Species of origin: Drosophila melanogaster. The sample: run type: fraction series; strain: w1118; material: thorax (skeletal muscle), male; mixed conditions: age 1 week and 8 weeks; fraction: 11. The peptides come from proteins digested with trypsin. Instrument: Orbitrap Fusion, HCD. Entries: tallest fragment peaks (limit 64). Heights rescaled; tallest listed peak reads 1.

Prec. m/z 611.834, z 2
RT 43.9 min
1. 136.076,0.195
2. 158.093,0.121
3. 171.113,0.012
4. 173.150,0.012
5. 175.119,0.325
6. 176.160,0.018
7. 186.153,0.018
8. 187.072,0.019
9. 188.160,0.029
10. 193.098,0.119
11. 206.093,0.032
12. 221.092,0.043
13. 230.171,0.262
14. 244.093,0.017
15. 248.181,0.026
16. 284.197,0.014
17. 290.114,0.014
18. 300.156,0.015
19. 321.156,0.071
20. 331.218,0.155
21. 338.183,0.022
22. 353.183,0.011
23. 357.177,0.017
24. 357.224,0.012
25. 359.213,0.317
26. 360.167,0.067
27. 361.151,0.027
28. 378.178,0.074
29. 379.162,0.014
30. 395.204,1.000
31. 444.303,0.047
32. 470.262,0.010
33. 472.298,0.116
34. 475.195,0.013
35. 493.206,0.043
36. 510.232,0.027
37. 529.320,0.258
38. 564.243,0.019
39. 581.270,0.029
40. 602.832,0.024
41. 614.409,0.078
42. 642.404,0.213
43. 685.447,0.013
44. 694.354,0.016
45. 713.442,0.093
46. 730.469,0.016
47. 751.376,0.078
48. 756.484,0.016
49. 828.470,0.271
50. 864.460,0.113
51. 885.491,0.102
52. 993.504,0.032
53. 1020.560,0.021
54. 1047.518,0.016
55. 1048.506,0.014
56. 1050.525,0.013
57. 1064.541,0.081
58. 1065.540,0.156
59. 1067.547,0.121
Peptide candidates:
#1 (tmt)-ELGLADGYR	secure
PTMs: a TMT 6/10/11-plex tag on the N-terminus
Formula: C51[13C]4H88N13[15N]O17
Matched intensity: 85%
Taxon: Drosophila melanogaster
Residues whose order the peaks leave open: none
Assigned peaks:
1. 136.076,0.195 = immonium Y
2. 158.093,0.121 = y1-NH3
3. 171.113,0.012 = internal LG
4. 173.150,0.012 = ?
5. 175.119,0.325 = y1
6. 176.160,0.018 = ?
7. 186.153,0.018 = ?
8. 187.072,0.019 = internal AD
9. 188.160,0.029 = ?
10. 193.098,0.119 = internal GY-CO
11. 206.093,0.032 = ?
12. 221.092,0.043 = internal GY
13. 230.171,0.262 = tag ion
14. 244.093,0.017 = internal ADG
15. 248.181,0.026 = ?
16. 284.197,0.014 = internal LGL
17. 290.114,0.014 = ?
18. 300.156,0.015 = internal LAD
19. 321.156,0.071 = y2-NH3
20. 331.218,0.155 = a1
21. 338.183,0.022 = y2
22. 353.183,0.011 = ?
23. 357.177,0.017 = internal GLAD
24. 357.224,0.012 = ?
25. 359.213,0.317 = b1
26. 360.167,0.067 = ?
27. 361.151,0.027 = ?
28. 378.178,0.074 = y3-NH3
29. 379.162,0.014 = ?
30. 395.204,1.000 = y3
31. 444.303,0.047 = a2
32. 470.262,0.010 = ?
33. 472.298,0.116 = b2
34. 475.195,0.013 = ?
35. 493.206,0.043 = y4-NH3
36. 510.232,0.027 = y4
37. 529.320,0.258 = b3
38. 564.243,0.019 = y5-NH3
39. 581.270,0.029 = y5
40. 602.832,0.024 = precursor-H2O^2
41. 614.409,0.078 = a4
42. 642.404,0.213 = b4
43. 685.447,0.013 = a5
44. 694.354,0.016 = y6
45. 713.442,0.093 = b5
46. 730.469,0.016 = ?
47. 751.376,0.078 = y7
48. 756.484,0.016 = ?
49. 828.470,0.271 = b6
50. 864.460,0.113 = y8
51. 885.491,0.102 = b7
52. 993.504,0.032 = ?
53. 1020.560,0.021 = ?
54. 1047.518,0.016 = ?
55. 1048.506,0.014 = ?
56. 1050.525,0.013 = ?
57. 1064.541,0.081 = ?
58. 1065.540,0.156 = ?
59. 1067.547,0.121 = ?